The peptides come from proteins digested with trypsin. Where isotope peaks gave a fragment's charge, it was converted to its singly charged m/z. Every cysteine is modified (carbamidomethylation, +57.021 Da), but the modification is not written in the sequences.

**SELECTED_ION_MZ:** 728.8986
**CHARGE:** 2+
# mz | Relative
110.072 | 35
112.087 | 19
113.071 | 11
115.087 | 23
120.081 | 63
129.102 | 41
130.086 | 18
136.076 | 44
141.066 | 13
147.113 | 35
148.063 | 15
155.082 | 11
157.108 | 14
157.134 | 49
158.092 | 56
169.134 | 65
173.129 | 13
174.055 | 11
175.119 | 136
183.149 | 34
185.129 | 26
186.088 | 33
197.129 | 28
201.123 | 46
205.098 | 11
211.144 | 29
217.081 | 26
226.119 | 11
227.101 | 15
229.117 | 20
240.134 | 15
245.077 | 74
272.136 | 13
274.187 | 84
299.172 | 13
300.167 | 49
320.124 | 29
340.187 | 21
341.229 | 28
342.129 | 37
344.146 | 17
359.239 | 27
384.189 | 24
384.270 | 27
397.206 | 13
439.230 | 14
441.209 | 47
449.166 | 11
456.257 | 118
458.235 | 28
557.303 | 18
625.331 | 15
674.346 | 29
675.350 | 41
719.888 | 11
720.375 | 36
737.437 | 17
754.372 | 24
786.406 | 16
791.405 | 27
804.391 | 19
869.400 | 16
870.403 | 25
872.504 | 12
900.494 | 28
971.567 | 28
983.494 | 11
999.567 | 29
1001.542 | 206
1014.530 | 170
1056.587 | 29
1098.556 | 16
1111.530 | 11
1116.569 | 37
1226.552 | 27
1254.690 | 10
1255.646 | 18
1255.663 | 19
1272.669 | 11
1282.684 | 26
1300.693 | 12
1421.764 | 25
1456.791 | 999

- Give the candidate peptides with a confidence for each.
  1. ALRDPLAYVGPER [99%]

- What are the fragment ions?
  parent = 1456.791; y9 = 1001.542; y1 = 175.119; b4 = 456.257; y1-NH3 = 158.092; a2 = 157.134; y4-NH3 = 441.209; imm Y = 136.076; y10 = 1116.569; y6 = 720.375; b10 = 1056.587; b9 = 999.567; b8 = 900.494; y4 = 458.235; b3 = 341.229; a9 = 971.567; y7 = 791.405; b12 = 1282.684; b2 = 185.129; y3-NH3 = 384.189; imm R-NH3 = 112.087; y11-NH3 = 1255.646; y5 = 557.303; b7 = 737.437; y10-H2O = 1098.556; y1-H2O = 157.108; b4-NH3 = 439.230; internal DPLA = 397.206; a8 = 872.504; parent-H2O²⁺ = 719.888; y11 = 1272.669; a12 = 1254.690

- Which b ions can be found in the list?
  b2, b3, b4, b7, b8, b9, b10 and b12.